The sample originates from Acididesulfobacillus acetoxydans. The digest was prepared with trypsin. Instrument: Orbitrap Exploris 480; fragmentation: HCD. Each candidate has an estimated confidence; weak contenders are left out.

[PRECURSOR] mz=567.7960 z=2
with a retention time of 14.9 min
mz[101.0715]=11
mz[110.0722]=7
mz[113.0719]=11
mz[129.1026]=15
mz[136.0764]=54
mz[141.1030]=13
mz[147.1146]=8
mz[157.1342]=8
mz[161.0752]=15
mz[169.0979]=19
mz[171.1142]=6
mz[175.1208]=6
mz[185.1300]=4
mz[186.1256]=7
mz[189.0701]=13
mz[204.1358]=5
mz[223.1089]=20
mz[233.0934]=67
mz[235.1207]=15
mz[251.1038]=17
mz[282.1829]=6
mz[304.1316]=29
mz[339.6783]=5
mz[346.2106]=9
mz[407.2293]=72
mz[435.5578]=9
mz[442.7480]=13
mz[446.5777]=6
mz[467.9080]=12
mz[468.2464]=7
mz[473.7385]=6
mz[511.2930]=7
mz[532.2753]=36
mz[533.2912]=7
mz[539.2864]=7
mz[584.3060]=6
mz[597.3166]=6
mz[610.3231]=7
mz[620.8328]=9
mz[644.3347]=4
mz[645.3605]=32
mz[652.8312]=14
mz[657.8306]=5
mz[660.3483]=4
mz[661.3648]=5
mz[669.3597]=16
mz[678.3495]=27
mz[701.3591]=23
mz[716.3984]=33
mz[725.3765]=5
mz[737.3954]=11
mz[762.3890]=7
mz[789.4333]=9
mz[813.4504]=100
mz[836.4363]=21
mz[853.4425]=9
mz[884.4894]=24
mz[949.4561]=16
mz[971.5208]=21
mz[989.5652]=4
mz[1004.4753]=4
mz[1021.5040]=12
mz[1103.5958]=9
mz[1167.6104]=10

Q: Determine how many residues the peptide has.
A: The peptide is 12 residues long.

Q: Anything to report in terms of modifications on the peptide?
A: No, none.

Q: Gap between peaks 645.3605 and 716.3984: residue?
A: They sit 71.0379 apart, and that matches alanine (A) (residue mass 71.0371).

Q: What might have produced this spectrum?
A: YSAPALGEAAGK
Confidence in the match: secure, 99%

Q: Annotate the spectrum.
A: y1-H2O at 129.1026 | Y immonium at 136.0764 | int AP-CO at 141.1030 | y1 at 147.1146 | int AL-CO at 157.1342 | int AP at 169.0979 | int LG at 171.1142 | int AL at 185.1300 | y2-H2O at 186.1256 | y2 at 204.1358 | a2 at 223.1089 | b2-H2O at 233.0934 | b2 at 251.1038 | int PAL at 282.1829 | b3-H2O at 304.1316 | y4 at 346.2106 | y9++ at 407.2293 | y10++ at 442.7480 | int PALGE at 468.2464 | y6 at 532.2753 | int PALGEA at 539.2864 | y7 at 645.3605 | y8 at 716.3984 | y9 at 813.4504 | y10 at 884.4894 | y11 at 971.5208

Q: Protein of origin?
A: Protein MutL (DEACI_0130, A0A8S0WKN9), residues 298 to 309.

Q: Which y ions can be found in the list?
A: y1, y2, y4, y6, y7, y8, y9, y10 and y11.

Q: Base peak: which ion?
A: m/z 813.4504 is identified as y9, representing the last 9 residues (PALGEAAGK), charge 1+.